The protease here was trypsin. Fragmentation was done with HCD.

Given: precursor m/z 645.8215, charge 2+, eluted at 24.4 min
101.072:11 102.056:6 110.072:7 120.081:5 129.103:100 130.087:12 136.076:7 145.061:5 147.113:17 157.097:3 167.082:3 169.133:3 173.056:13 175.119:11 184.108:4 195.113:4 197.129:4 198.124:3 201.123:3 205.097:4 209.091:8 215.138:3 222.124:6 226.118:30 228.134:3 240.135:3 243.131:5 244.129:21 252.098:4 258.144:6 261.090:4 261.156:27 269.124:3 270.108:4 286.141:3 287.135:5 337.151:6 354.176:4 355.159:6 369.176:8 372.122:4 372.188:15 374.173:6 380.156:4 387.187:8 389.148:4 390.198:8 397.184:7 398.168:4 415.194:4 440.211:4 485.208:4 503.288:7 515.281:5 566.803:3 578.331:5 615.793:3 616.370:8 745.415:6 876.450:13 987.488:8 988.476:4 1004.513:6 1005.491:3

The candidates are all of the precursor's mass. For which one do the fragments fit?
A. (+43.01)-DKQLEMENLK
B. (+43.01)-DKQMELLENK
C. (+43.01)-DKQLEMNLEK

Answer B: (+43.01)-DKQMELLENK. The matched b and y ions number 7 for A, 11 for B and 7 for C.

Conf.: 99%
Peak annotations: y1 147.11, y2 261.16, y3 390.20, y4 503.29, y5 616.37, y6 745.42, y7 876.45, y8 1004.51, y9^2+ 566.80, b2 287.14, b3 415.19, y1-H2O 129.10, y1-NH3 130.09, y2-NH3 244.13, y3-H2O 372.19, y8-NH3 987.49, b2-H2O 269.12, b2-NH3 270.11, b3-H2O 397.18, b3-NH3 398.17, int(MEL) 374.17, int(QME) 389.15, Imm-Q 101.07, Imm-E 102.06